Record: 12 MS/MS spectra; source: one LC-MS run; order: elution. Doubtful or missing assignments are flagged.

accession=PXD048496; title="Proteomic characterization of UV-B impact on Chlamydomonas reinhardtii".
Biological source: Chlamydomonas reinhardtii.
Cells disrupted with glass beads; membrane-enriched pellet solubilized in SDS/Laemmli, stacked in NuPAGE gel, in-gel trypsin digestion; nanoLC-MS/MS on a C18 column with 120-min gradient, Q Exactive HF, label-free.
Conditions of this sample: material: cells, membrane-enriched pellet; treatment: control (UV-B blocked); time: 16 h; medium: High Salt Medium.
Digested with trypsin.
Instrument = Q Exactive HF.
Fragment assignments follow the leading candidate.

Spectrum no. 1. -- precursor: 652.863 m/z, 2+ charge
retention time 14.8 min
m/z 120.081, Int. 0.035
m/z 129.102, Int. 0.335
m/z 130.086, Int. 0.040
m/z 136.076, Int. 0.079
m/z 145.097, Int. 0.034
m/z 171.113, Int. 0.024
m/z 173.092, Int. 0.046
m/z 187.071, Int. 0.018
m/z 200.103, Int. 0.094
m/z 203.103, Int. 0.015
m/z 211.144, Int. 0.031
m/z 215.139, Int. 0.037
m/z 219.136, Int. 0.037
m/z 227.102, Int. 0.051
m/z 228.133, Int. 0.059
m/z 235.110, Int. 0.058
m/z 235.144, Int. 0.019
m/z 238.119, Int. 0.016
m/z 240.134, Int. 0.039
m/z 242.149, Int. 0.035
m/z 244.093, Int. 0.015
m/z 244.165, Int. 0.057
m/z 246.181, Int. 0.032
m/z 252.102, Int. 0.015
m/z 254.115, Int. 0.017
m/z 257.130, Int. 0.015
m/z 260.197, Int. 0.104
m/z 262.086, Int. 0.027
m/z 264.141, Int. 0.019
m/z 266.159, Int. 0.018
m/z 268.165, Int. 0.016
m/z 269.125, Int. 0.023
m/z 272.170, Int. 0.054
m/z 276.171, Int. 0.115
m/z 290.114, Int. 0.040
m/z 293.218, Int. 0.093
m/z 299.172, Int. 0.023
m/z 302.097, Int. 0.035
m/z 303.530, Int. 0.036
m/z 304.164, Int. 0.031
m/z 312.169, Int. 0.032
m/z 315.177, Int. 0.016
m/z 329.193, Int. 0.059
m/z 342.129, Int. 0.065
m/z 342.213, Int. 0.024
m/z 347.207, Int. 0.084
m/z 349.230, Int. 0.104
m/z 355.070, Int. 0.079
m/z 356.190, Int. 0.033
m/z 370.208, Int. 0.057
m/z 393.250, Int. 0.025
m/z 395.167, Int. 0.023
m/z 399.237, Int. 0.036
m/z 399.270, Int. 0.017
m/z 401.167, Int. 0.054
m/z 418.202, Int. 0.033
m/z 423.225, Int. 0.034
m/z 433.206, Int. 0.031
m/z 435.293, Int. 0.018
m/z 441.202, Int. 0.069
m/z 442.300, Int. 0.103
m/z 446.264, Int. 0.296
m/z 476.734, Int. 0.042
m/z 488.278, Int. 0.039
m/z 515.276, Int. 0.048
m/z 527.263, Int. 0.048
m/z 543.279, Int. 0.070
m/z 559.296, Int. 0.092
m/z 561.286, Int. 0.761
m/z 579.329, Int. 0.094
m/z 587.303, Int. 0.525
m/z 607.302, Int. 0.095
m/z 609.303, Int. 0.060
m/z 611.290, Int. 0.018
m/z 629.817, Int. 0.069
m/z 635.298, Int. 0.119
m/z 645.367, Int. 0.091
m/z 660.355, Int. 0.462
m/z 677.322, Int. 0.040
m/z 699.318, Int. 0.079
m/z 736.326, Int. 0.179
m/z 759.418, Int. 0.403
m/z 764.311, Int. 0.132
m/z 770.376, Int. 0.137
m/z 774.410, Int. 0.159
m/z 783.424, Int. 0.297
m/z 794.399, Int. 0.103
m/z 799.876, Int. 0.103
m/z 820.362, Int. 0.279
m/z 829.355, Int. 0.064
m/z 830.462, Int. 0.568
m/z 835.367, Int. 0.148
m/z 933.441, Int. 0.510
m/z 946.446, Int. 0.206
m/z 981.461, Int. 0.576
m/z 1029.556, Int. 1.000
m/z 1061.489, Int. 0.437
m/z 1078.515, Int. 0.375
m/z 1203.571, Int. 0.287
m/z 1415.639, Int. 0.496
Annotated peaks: 260.197 is y2+ +IK, 446.264 is y4+ +GE, 561.286 is y5+ +N(+0.98), 660.355 is y6+ +V, 759.418 is y7+ +V, 830.462 is y8+ +A, 1029.556 is y10+ +AQ, 515.276 is y10++, 579.329 is y11++ +K, 276.171 is b2+ +FK, 347.207 is b3+ +A, 645.367 is b6+ +QAV, 129.102 is y1-H2O+, 130.086 is y1-NH3+, 543.279 is y5-H2O+, 329.193 is b3-H2O+, 299.172 is int QAV, 302.097 is int N(+0.98)GE, 370.208 is int AQAV, 399.237 is int KAQA, 401.167 is int VN(+0.98)GE, 120.081 is Imm-F
Peptide matches: {"FKAQAVVN(+0.98)GEIK": "99%"}
Modifications: deamidation on N8 | Theoretical neutral mass: 1303.7136 Da | Explained intensity: 39% | Bond coverage: 9 of 11 | Source protein: Peroxiredoxin (CHLRE_02g114600v5, A8I2V3) | Residues: 12-23

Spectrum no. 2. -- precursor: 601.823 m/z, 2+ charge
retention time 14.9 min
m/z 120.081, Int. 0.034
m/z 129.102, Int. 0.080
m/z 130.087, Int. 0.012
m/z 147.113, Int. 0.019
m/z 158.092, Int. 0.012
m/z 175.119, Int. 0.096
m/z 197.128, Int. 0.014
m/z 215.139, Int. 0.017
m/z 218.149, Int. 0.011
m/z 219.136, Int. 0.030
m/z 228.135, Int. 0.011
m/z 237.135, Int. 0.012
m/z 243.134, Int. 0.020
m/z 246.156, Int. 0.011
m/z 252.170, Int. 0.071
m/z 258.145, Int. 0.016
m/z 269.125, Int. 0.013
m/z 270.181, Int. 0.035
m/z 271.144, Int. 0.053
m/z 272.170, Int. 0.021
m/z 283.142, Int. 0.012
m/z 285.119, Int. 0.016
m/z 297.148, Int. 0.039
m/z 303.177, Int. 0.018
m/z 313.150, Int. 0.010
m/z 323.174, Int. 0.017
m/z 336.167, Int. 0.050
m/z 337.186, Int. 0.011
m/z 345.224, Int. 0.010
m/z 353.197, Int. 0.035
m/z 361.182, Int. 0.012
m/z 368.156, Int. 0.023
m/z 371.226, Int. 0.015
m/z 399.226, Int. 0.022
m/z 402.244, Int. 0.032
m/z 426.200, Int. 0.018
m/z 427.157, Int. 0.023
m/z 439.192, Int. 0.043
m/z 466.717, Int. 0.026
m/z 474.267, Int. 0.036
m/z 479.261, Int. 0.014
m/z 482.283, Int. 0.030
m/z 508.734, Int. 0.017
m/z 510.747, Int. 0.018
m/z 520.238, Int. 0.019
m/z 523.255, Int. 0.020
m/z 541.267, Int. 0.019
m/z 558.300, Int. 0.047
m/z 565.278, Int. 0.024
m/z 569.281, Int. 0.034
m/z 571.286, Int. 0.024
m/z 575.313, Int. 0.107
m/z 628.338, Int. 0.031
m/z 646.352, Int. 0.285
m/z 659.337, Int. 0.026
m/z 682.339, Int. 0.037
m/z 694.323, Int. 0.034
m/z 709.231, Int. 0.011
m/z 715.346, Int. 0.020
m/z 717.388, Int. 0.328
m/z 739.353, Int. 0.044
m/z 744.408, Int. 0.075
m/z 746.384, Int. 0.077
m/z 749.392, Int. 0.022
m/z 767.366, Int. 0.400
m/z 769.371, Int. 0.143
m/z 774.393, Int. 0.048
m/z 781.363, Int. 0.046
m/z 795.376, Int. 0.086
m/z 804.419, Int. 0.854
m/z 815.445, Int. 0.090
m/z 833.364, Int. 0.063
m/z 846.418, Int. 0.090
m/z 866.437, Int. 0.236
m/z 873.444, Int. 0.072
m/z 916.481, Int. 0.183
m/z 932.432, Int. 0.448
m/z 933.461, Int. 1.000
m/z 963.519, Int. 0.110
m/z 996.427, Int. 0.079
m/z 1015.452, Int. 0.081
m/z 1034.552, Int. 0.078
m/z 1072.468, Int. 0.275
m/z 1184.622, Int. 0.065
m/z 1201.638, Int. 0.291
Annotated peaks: none
Peptide matches: not identified

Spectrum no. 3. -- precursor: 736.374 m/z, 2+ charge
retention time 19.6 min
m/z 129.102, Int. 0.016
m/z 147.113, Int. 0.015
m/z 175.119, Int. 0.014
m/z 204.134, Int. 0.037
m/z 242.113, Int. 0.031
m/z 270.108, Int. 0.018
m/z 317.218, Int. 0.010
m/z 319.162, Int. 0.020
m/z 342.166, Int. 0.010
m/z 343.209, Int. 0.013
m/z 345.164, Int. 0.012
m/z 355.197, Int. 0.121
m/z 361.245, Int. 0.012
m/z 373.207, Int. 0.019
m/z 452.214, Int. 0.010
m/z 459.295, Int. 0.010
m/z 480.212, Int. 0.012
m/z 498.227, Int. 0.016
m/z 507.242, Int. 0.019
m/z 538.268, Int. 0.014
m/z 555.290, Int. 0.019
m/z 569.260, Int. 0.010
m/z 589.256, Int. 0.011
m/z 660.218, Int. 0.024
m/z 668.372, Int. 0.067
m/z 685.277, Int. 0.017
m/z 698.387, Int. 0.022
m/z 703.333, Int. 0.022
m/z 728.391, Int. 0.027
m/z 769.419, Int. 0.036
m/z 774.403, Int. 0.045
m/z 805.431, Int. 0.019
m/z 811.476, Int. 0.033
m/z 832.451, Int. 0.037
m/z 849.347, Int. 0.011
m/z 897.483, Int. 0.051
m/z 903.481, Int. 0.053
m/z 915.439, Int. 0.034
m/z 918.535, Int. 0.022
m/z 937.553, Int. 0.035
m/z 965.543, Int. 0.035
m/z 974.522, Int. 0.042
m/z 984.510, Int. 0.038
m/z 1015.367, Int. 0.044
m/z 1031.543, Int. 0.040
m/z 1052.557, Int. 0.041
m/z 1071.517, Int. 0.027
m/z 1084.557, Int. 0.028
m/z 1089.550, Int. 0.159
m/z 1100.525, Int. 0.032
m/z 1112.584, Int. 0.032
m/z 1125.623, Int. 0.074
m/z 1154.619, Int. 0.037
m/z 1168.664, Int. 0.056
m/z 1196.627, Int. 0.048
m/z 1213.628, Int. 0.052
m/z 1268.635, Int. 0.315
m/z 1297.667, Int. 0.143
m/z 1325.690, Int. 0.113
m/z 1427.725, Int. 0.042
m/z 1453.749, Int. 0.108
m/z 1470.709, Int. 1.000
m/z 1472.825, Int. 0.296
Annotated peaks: 147.113 is y1+ +K, 204.134 is y2+ +G, 317.218 is y3+ +I, 459.295 is y5+ +AA, 832.451 is y9+, 903.481 is y10+ +A, 974.522 is y11+ +A, 1089.550 is y12+ +D, 270.108 is b3+ +TD(-18.01)A, 498.227 is b5+ +LD, 569.260 is b6+ +A, 1268.635 is b14+, 129.102 is y1-H2O+, 480.212 is b5-H2O+, 242.113 is a3+
Peptide matches: {"TD(-18.01)ALDAAGNTTAAIGK": "70%", "T(-18.01)DALDAAGNTTAAIGK": "15%"}
Positional isomers that this scan does not fully resolve.

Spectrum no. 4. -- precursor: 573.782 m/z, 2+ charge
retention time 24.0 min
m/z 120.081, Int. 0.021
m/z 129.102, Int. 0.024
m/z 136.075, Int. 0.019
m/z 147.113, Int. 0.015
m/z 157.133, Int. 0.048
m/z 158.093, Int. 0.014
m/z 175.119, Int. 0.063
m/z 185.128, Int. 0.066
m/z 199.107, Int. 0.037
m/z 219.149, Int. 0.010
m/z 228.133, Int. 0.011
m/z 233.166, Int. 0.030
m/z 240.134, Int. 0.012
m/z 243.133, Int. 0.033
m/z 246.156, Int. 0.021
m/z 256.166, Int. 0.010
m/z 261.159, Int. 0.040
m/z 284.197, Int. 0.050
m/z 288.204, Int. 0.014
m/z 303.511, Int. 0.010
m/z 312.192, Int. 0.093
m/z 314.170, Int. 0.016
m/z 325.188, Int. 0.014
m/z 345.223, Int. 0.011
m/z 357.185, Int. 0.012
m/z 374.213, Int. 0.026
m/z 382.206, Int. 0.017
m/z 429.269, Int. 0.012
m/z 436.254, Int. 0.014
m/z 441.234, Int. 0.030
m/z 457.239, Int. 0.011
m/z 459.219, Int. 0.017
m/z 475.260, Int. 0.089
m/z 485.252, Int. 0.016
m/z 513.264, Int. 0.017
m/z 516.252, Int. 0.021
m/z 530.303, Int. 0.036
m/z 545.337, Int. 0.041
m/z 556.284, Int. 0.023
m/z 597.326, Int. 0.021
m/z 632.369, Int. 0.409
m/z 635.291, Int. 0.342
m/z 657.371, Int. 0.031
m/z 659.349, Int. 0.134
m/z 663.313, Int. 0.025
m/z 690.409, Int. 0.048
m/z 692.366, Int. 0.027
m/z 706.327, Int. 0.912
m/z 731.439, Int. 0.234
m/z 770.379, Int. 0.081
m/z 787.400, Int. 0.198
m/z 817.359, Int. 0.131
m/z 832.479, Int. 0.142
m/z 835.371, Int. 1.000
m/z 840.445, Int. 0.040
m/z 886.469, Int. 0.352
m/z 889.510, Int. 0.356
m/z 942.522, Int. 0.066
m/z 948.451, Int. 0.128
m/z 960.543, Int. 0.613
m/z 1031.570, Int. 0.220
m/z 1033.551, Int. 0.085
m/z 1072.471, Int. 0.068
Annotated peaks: 175.119 is y1+ +R, 246.156 is y2+ +A, 374.213 is y3+ +Q, 475.260 is y4+ +T, 635.291 is y5+ +C(+57.02), 706.327 is y6+ +A, 835.371 is y7+ +E, 948.451 is y8+ +L, 199.107 is b2+ +(+27.99)-VA, 312.192 is b3+ +L, 441.234 is b4+ +E, 158.093 is y1-NH3+, 357.185 is y3-NH3+, 817.359 is y7-H2O+, 284.197 is a3+, 157.133 is int AL-CO, 185.128 is int AL, 243.133 is int LE, 314.170 is int ALE
Peptide matches: {"(+27.99)-VALEAC(+57.02)TQAR": "90%"}
Modifications: formylation on the N-terminus and carbamidomethylation on C6 | Theoretical neutral mass: 1145.5499 Da | Explained intensity: 46% | Bond coverage: 8 of 9 | Source protein: Ribulose bisphosphate carboxylase large chain (rbcL, P00877) | Residues: 422-431

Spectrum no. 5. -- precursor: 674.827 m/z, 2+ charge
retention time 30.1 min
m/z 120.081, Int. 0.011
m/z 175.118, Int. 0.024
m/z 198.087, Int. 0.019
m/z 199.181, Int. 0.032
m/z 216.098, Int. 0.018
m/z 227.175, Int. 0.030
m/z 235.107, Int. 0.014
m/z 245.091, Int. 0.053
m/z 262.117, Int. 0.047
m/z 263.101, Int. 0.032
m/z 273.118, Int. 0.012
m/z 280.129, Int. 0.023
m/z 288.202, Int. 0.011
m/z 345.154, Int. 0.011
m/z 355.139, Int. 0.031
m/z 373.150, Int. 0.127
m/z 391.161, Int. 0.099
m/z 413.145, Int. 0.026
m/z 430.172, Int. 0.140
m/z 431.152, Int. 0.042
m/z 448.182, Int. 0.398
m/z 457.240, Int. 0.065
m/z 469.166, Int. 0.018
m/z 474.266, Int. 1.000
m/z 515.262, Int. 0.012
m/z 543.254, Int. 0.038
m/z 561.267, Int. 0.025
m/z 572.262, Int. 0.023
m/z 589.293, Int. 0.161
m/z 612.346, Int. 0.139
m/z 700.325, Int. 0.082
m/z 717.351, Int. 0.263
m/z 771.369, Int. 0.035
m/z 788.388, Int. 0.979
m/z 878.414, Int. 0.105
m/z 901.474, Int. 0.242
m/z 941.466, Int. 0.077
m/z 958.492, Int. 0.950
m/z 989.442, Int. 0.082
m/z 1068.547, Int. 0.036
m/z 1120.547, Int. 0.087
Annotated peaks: 175.118 is y1+ +R, 474.266 is y4+ +PTT, 589.293 is y5+ +D, 717.351 is y6+ +Q, 788.388 is y7+ +A, 901.474 is y8+ +L, 958.492 is y9+ +G, 263.101 is b2+ +(+27.99)-FS, 391.161 is b3+ +Q, 448.182 is b4+ +G, 561.267 is b5+ +L, 457.240 is y4-NH3+, 572.262 is y5-NH3+, 700.325 is y6-NH3+, 771.369 is y7-NH3+, 941.466 is y9-NH3+, 1068.547 is y10-H2O+, 245.091 is b2-H2O+, 373.150 is b3-H2O+, 430.172 is b4-H2O+, 431.152 is b4-NH3+, 543.254 is b5-H2O+, 235.107 is a2+, 198.087 is int SQ-H2O, 216.098 is int SQ, 273.118 is int SQG, 120.081 is Imm-F
Peptide matches: {"(+27.99)-FSQGLAQDPTTR": "85%"}
Modifications: formylation on the N-terminus | Theoretical neutral mass: 1347.6419 Da | Explained intensity: 88% | Bond coverage: 8 of 11 | Source protein: Photosystem I P700 chlorophyll a apoprotein A2 (psaB, P09144) | Residues: 9-20

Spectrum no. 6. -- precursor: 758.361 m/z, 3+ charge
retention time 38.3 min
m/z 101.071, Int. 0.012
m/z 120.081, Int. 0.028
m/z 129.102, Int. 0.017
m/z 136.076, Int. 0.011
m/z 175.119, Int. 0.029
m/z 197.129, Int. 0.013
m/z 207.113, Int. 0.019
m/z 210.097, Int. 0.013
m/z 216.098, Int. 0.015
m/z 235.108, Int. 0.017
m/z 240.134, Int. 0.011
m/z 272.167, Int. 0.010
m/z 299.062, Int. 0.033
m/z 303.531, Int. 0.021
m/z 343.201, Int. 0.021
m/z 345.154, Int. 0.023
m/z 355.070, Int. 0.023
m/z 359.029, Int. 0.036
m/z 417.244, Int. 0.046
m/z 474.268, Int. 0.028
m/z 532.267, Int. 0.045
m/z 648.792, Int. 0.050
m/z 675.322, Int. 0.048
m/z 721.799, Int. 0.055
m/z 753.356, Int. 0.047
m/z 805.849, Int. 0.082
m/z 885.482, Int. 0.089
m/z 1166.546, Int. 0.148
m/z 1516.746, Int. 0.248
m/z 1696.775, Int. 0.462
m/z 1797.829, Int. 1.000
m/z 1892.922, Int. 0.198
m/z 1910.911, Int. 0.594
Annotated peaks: 175.119 is y1+ +R, 417.244 is y3+ +LE, 532.267 is y4+ +D, 1166.546 is y9+, 1696.775 is y14+, 1797.829 is y15+ +T, 1910.911 is y16+ +L, 235.108 is b2+ +FS, 753.356 is y12-NH3++, 1892.922 is y16-H2O+, 345.154 is b3-H2O+, 207.113 is a2+, 216.098 is int SQ, 101.071 is Imm-Q, 120.081 is Imm-F
Peptide matches: {"FSQLTSSQLDTVM(+31.99)RDDLER": "35%"}

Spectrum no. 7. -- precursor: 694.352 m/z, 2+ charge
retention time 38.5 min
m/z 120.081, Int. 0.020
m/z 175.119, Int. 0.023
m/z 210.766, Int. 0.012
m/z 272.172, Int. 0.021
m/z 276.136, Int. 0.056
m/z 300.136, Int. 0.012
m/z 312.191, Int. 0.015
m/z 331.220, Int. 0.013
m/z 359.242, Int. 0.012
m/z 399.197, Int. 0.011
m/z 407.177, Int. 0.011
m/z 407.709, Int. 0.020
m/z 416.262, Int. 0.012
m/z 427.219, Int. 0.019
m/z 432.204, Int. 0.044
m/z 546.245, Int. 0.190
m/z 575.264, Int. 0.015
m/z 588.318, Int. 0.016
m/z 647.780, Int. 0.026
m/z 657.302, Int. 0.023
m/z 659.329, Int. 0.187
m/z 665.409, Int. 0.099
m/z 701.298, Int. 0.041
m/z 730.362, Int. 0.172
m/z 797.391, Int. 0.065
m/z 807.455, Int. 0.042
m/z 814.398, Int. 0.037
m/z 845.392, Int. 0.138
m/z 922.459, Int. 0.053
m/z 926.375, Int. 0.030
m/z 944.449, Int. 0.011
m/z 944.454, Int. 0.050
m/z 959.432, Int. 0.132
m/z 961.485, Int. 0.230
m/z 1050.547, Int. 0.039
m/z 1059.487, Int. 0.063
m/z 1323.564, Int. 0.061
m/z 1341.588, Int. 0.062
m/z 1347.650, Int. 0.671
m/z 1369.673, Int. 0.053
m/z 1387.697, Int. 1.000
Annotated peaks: 175.119 is y1+ +R, 331.220 is y2+ +R, 588.318 is y4+ +QE, 407.709 is y6++ +PE, 961.485 is y7+ +F, 312.191 is b3+ +(+27.99)-ALV, 427.219 is b4+ +D, 797.391 is y6-NH3+, 399.197 is y6-NH3++, 944.454 is y7-NH3+, 1059.487 is y8-NH3+, 1387.697 is p+, 120.081 is Imm-F
Peptide matches: {"(+27.99)-ALVDFPEQERR": "40%"}

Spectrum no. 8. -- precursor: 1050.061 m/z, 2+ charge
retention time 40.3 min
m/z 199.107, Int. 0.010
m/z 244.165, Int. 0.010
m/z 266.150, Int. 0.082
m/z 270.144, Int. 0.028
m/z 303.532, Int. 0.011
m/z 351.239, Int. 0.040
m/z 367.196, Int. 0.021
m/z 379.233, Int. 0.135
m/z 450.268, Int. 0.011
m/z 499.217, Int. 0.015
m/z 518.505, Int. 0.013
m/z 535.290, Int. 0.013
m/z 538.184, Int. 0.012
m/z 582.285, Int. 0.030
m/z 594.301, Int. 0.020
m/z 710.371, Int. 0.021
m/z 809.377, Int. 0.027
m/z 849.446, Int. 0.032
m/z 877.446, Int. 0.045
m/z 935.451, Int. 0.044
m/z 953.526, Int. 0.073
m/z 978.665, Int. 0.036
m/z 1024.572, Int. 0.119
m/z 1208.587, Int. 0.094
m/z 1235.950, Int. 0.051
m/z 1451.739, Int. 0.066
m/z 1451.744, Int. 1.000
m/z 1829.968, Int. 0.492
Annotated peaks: 244.165 is y2+ +PK, 953.526 is y9+, 1024.572 is y10+ +A, 1451.744 is y14+, 1829.968 is y18+, 199.107 is b2+ +(+27.99)-GL, 270.144 is b3+ +A, 367.196 is b4+ +P, 535.290 is b6+ +PA, 266.150 is int APP, 379.233 is int LAPP, 582.285 is int PNVAAE
Peptide matches: {"(+27.99)-GLAPPALPQSDAPNVAAEKPK": "35%"}

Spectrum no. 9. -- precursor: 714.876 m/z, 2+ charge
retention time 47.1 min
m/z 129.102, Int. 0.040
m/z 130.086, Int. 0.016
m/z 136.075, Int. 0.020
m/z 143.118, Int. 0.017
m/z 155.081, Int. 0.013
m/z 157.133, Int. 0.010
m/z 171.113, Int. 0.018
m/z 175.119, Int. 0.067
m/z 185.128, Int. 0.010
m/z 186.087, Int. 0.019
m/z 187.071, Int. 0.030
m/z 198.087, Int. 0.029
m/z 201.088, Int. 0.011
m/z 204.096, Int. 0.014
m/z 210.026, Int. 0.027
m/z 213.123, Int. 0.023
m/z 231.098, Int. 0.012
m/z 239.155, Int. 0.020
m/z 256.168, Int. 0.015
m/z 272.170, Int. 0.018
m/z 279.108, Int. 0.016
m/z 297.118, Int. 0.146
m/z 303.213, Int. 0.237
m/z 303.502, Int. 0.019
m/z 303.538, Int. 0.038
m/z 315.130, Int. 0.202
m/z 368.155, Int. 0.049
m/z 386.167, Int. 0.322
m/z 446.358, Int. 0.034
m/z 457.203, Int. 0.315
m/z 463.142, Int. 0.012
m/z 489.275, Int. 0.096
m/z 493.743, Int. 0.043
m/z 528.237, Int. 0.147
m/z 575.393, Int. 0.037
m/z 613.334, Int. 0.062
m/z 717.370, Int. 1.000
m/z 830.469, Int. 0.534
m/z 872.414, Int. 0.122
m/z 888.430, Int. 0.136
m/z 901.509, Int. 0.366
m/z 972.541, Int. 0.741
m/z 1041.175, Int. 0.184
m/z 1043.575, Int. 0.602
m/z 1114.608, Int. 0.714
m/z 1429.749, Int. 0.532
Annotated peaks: 175.119 is y1+ +R, 303.213 is y2+ +K, 489.275 is y4+ +AD, 830.469 is y7+ +LLD, 901.509 is y8+ +A, 972.541 is y9+ +A, 1043.575 is y10+ +A, 1114.608 is y11+ +A, 187.071 is b2+ +(+27.99)-AS, 315.130 is b3+ +Q, 386.167 is b4+ +A, 457.203 is b5+ +A, 528.237 is b6+ +A, 613.334 is y12-NH3++, 297.118 is b3-H2O+, 368.155 is b4-H2O+, 157.133 is int AL-CO, 185.128 is int AL
Peptide matches: {"(+27.99)-ASQAAAALLDADKR": "75%", "AS(+27.99)QAAAALLDADKR": "5%"}
Positional isomers that this scan does not fully resolve.
Source protein: NAD(P)-binding domain-containing protein (CHLRE_06g269050v5, A0A2K3DN68) | Residues: 365-378

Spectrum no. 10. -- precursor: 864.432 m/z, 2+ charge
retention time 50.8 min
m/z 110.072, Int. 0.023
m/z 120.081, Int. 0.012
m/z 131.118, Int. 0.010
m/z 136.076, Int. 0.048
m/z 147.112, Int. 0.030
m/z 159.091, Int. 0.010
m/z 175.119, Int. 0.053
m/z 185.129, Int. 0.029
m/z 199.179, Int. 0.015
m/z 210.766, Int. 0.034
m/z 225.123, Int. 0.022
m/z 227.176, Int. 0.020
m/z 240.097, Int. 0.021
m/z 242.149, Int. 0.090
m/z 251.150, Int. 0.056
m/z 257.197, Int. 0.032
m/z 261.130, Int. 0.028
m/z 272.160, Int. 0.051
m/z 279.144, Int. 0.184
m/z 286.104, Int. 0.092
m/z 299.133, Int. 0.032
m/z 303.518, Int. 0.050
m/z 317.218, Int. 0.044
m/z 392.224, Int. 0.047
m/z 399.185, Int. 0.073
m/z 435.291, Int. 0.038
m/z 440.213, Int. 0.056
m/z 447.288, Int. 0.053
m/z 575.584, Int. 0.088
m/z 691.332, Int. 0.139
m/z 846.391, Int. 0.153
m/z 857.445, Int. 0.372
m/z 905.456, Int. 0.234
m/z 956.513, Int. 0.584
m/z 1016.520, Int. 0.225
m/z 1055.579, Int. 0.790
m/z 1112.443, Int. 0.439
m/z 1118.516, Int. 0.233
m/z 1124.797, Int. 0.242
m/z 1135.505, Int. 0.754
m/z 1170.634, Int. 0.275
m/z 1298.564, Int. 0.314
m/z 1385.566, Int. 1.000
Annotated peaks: none
Peptide matches: unidentified

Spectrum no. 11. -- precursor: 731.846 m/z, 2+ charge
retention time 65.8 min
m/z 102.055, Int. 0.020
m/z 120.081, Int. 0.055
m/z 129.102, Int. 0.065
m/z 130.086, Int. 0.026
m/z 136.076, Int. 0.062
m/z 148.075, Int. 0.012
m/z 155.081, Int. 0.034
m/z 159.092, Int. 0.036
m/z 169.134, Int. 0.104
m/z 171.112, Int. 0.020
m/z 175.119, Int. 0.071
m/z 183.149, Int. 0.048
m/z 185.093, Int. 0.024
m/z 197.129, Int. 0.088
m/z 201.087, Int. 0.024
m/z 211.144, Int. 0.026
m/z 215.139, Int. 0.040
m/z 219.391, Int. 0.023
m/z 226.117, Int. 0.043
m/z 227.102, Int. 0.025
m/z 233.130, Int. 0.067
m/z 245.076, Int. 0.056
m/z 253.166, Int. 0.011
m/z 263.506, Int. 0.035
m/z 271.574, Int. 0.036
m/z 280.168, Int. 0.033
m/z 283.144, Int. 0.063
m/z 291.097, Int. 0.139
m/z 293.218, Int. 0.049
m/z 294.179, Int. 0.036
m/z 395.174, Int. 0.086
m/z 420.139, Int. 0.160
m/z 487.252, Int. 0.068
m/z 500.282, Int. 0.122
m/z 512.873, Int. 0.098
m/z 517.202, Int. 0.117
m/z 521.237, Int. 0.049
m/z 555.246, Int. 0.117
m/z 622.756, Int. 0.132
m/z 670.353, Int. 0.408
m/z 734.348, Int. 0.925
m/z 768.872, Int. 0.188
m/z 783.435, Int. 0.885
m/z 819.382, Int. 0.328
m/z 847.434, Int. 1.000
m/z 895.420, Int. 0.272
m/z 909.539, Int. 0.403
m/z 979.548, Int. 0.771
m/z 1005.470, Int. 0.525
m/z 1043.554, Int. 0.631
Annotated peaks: 500.282 is y4+, 734.348 is y6+ +SM(+15.99), 847.434 is y7+ +L, 1043.554 is y9+ +PV, 291.097 is b2+ +(+27.99)-FD, 420.139 is b3+ +E, 670.353 is y6-CH4SO+, 783.435 is y7-CH4SO+, 148.075 is a1+, 102.055 is Imm-E, 120.081 is Imm-F
Peptide matches: {"(+27.99)-FDEPVLSM(+15.99)RPLD": "85%"}
Modifications: formylation on the N-terminus and oxidation on M8 | Theoretical neutral mass: 1461.6810 Da | Explained intensity: 50% | Bond coverage: 5 of 11 | Source protein: Photosystem II CP43 reaction center protein (psbC, P10898) | Residues: 450-461

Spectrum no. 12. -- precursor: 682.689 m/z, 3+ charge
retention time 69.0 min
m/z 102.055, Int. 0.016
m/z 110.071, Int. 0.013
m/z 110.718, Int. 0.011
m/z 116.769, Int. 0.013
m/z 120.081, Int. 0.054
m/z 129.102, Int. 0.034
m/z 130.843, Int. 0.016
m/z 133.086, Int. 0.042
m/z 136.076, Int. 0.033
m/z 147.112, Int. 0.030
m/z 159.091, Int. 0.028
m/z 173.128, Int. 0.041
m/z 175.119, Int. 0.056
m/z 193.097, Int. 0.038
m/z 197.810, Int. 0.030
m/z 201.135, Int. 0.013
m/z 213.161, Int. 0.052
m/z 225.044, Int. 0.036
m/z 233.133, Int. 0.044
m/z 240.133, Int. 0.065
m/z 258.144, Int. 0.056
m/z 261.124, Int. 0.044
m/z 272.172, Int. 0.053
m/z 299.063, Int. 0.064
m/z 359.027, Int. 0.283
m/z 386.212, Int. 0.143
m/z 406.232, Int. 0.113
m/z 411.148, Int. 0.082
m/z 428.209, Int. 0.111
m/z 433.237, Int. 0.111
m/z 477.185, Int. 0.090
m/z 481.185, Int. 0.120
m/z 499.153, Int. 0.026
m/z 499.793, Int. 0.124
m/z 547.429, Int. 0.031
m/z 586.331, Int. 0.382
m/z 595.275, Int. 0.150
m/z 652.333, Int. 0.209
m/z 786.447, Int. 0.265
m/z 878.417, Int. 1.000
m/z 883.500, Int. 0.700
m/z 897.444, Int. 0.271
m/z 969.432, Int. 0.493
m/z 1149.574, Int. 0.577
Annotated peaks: 175.119 is y1+ +R, 386.212 is y4+ +PGG, 586.331 is y6+ +SL, 786.447 is y8+ +SI, 883.500 is y9+ +P, 261.124 is b2+ +M(+15.99)L, 233.133 is a2+, 120.081 is Imm-F
Peptide matches: {"M(+15.99)LFQVDQGLNPSISLPGGR selected as M+1": "90%"}
Modifications: oxidation on M1 | Theoretical neutral mass: 2044.0412 Da | Explained intensity: 27% | Bond coverage: 6 of 18 | Source protein: Bacterial surface antigen (D15) domain-containing protein (CHLRE_03g175200v5, A8IE32) | Residues: 610-628